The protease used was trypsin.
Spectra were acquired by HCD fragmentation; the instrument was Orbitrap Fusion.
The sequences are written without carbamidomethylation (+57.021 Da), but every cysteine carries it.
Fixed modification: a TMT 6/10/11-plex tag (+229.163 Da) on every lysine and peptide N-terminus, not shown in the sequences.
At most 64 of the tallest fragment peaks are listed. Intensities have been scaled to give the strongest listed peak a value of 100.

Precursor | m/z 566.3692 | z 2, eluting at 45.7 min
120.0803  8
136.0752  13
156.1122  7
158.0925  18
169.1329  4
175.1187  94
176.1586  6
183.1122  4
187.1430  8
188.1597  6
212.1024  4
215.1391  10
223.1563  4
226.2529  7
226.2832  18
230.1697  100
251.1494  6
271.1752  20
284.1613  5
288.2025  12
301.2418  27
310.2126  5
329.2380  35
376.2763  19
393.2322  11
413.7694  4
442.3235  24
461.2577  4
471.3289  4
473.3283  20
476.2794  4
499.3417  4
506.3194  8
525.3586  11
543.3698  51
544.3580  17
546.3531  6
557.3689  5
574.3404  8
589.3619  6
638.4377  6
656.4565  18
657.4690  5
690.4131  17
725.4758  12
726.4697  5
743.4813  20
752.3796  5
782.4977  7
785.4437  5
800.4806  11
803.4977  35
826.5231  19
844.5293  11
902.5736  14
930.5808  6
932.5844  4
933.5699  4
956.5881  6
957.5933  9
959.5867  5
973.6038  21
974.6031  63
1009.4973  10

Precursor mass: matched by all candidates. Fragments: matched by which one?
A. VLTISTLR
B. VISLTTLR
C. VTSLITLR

Candidate A. Series b and y, matched ions: 12 for A, 8 for B and 6 for C.

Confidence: 99%
Fragment assignments: 158.0925 -> y1-NH3; 175.1187 -> y1; 187.1430 -> internal-LT-CO; 215.1391 -> internal-LT; 230.1697 -> whole tag; 271.1752 -> y2-NH3; 288.2025 -> y2; 301.2418 -> a1; 329.2380 -> b1; 442.3235 -> b2; 476.2794 -> y4; 525.3586 -> b3-H2O; 543.3698 -> b3; 557.3689 -> parent-H2O++; 589.3619 -> y5; 638.4377 -> b4-H2O; 656.4565 -> b4; 690.4131 -> y6; 725.4758 -> b5-H2O; 743.4813 -> b5; 803.4977 -> y7; 826.5231 -> b6-H2O; 844.5293 -> b6